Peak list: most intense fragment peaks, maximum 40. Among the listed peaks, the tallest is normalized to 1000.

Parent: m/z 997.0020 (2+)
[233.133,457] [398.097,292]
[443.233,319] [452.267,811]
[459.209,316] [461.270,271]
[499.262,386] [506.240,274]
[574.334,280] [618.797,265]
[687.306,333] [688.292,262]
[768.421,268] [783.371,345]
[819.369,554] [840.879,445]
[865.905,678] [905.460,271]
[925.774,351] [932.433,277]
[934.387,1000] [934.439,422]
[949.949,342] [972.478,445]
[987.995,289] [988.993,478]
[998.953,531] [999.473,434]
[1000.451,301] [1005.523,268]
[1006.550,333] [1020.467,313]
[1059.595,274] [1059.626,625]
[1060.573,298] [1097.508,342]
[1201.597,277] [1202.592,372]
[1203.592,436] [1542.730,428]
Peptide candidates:
- RPTEIC[Trioxidation]ADPQFIIGGATR (speculative, 35%)
Precursor neutral mass: 1991.989 Da
Interpreted peaks:
[233.133,457] [?] [398.097,292] [?]
[443.233,319] [y5-H2O] [452.267,811] [?]
[459.209,316] [?] [461.270,271] [?]
[499.262,386] [?] [506.240,274] [?]
[574.334,280] [y6] [618.797,265] [?]
[687.306,333] [?] [688.292,262] [?]
[768.421,268] [?] [783.371,345] [?]
[819.369,554] [b7] [840.879,445] [?]
[865.905,678] [?] [905.460,271] [?]
[925.774,351] [?] [932.433,277] [?]
[934.387,1000] [b8] [934.439,422] [?]
[949.949,342] [?] [972.478,445] [?]
[987.995,289] [parent-H2O++] [988.993,478] [?]
[998.953,531] [?] [999.473,434] [?]
[1000.451,301] [?] [1005.523,268] [?]
[1006.550,333] [?] [1020.467,313] [?]
[1059.595,274] [y10] [1059.626,625] [?]
[1060.573,298] [?] [1097.508,342] [?]
[1201.597,277] [?] [1202.592,372] [?]
[1203.592,436] [?] [1542.730,428] [?]

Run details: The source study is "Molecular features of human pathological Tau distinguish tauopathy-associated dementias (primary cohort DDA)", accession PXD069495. Derived from Homo sapiens. Conditions of this sample: material: cerebral cortex; clinical group: Alzheimer disease; extract: sarkosyl-insoluble fraction. The proteins were cleaved with trypsin. Note that the instrument was timsTOF Pro.